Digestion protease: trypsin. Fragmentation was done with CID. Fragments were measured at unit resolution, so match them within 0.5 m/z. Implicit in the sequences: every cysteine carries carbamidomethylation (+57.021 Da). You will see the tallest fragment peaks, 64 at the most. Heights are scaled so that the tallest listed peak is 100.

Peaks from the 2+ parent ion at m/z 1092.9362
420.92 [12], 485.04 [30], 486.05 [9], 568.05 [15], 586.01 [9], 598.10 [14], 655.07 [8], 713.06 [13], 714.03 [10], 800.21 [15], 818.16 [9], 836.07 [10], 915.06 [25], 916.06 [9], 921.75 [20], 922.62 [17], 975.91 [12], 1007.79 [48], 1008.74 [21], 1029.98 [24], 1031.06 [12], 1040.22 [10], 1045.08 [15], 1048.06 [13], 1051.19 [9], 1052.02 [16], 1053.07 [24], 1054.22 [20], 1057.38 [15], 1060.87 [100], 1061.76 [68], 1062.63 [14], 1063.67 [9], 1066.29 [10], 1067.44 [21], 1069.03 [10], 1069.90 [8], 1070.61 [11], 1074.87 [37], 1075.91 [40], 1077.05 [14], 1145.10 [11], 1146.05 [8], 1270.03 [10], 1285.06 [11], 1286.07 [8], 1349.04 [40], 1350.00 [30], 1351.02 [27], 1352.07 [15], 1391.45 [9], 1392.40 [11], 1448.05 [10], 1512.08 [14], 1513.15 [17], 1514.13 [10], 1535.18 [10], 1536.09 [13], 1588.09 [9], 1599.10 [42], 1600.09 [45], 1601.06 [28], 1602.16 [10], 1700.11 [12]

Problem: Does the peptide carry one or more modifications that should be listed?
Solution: Yes. Reportable: oxidation on M11 and oxidation on M19.

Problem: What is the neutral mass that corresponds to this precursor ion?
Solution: That works out to 2183.858 Da: (m/z − 1.00728) × 2.

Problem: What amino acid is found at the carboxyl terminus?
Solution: Arginine, written R.

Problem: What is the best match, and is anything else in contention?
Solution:
1) GIGDGSVSYGM[Oxidation]DDSDDIYM[Oxidation]R (very strong, 99%)

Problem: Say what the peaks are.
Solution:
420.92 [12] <?>, 485.04 [30] <y_3>, 486.05 [9] <y_3 isotope>, 568.05 [15] <b_7-H2O>, 586.01 [9] <b_7>, 598.10 [14] <y_4>, 655.07 [8] <b_8-H2O>, 713.06 [13] <y_5>, 714.03 [10] <?>, 800.21 [15] <y_13++>, 818.16 [9] <b_9-H2O>, 836.07 [10] <b_9>, 915.06 [25] <y_7>, 916.06 [9] <y_7 isotope>, 921.75 [20] <y_16++>, 922.62 [17] <?>, 975.91 [12] <?>, 1007.79 [48] <y_18++>, 1008.74 [21] <?>, 1029.98 [24] <y_8>, 1031.06 [12] <y_8 isotope>, 1040.22 [10] <b_11>, 1045.08 [15] <?>, 1048.06 [13] <?>, 1051.19 [9] <?>, 1052.02 [16] <?>, 1053.07 [24] <?>, 1054.22 [20] <?>, 1057.38 [15] <?>, 1060.87 [100] <?>, 1061.76 [68] <?>, 1062.63 [14] <?>, 1063.67 [9] <?>, 1066.29 [10] <?>, 1067.44 [21] <?>, 1069.03 [10] <?>, 1069.90 [8] <?>, 1070.61 [11] <?>, 1074.87 [37] <?>, 1075.91 [40] <?>, 1077.05 [14] <?>, 1145.10 [11] <y_9>, 1146.05 [8] <y_9 isotope>, 1270.03 [10] <b_13>, 1285.06 [11] <?>, 1286.07 [8] <?>, 1349.04 [40] <y_11>, 1350.00 [30] <y_11 isotope>, 1351.02 [27] <?>, 1352.07 [15] <?>, 1391.45 [9] <?>, 1392.40 [11] <?>, 1448.05 [10] <?>, 1512.08 [14] <y_12>, 1513.15 [17] <y_12 isotope>, 1514.13 [10] <?>, 1535.18 [10] <?>, 1536.09 [13] <?>, 1588.09 [9] <?>, 1599.10 [42] <y_13>, 1600.09 [45] <y_13 isotope>, 1601.06 [28] <?>, 1602.16 [10] <?>, 1700.11 [12] <?>

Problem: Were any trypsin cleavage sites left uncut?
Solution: Count: 0.